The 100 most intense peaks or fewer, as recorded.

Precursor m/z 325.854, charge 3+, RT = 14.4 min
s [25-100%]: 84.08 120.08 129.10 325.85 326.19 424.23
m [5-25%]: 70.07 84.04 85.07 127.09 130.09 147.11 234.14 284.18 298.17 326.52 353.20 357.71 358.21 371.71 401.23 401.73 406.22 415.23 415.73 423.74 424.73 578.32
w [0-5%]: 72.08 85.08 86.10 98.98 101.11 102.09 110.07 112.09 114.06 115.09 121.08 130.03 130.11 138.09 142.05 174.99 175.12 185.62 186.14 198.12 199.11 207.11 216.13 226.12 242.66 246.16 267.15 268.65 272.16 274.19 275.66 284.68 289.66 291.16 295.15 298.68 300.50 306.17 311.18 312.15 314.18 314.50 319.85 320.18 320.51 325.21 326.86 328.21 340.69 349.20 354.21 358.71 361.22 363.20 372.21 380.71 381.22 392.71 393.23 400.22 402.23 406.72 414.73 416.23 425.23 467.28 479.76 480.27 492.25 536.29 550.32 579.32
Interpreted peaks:
  70.07 P immonium
  84.04 Q-NH3 immonium
  84.08 K-NH3 immonium
  85.08 K-NH3 immonium isotope
  101.11 K immonium
  112.09 R-NH3 immonium
  120.08 F immonium
  121.08 F immonium isotope
  129.10 y1-H2O
  130.09 y1-NH3
  130.11 y1-H2O isotope
  147.11 y1
  185.62 b2++
  186.14 a1
  216.13 y2-H2O
  234.14 y2
  289.66 b4-NH3++
  295.15 y5-NH3++
  298.17 b4++
  298.68 b4++ isotope
  319.85 parent-H2O+++
  320.18 parent-NH3+++
  320.51 parent-NH3+++ isotope
  325.85 parent+++
  326.19 parent+++ isotope
  326.52 parent+++ 2nd isotope
  326.86 parent+++ 3rd isotope
  353.20 b2-NH3
  354.21 b2-NH3 isotope
  371.71 b5++
  372.21 b5++ isotope
  381.22 y3
  406.22 b6-H2O++
  406.72 b6-H2O++ isotope
  415.23 b6++
  415.73 b6++ isotope
  416.23 b6++ 2nd isotope
  467.28 b3
  492.25 y4-NH3
  578.32 b4-NH3
  579.32 b4-NH3 isotope
ID: (cam)-RRPQFSK (70%) / anything else (30%)
Measured neutral mass: 974.540 Da

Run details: Proteins were cut into peptides with trypsin. Fragmentation = HCD.